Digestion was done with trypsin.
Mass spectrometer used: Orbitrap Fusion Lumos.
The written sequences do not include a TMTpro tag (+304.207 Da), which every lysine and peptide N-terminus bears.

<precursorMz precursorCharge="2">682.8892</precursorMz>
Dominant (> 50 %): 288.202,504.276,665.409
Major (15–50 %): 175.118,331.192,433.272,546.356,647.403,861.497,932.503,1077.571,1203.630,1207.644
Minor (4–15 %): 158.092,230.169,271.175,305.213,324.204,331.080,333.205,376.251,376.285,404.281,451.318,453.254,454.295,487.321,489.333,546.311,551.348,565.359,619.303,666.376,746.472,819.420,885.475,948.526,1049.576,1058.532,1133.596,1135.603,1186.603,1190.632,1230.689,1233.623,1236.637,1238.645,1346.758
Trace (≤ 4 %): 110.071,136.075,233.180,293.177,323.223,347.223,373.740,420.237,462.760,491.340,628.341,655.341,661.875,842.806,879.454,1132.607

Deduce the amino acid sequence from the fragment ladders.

The precursor ion (m/z 682.8892, charge 2+) has a neutral mass of 1363.764 Da.

Take water plus a proton (19.018) as the start and read the y series from the C-terminus:
y1 175.118: +156.100 = R
y2 288.202: +113.084 = L/I
y4 504.276: +216.074 = a gap that fits C + L/I, or D + T, or E + S (order open)
y5 619.303: +115.027 = D
y7 819.420: +200.117 = a gap that fits L/I + S, or T + V (order open)
y8 932.503: +113.083 = L/I
Subtract the last y ion from the whole peptide (MH+): 432.27 = Q with the terminal +304.21

The b ladder begins at 1.007 (a proton) and is read from the N-terminus:
b1 433.272: +432.265 = Q with the terminal +304.21
b2 546.356: +113.084 = L/I
b3 647.403: +101.047 = T
b4 746.472: +99.069 = V
b5 861.497: +115.025 = D
b6 948.526: +87.029 = S
b7 1077.571: +129.045 = E
Interval from the last b ion to the full peptide (MH+ less H2O): 269.19 = a gap that fits L/I + R (order open)

The peptide in the match is QITVDSELR, at 1363.763 Da by calculation. These steps cannot tell L from I.

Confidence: very strong, 99%
Matched peaks: y1-NH3 = 158.092, y1 = 175.118, y2-NH3 = 271.175, y2 = 288.202, intact tag = 305.213, b1 = 433.272, y4 = 504.276, b2 = 546.356, y5 = 619.303, b3 = 647.403, b4 = 746.472, y7 = 819.420, b5 = 861.497, y8 = 932.503, b6 = 948.526, a7 = 1049.576, b7 = 1077.571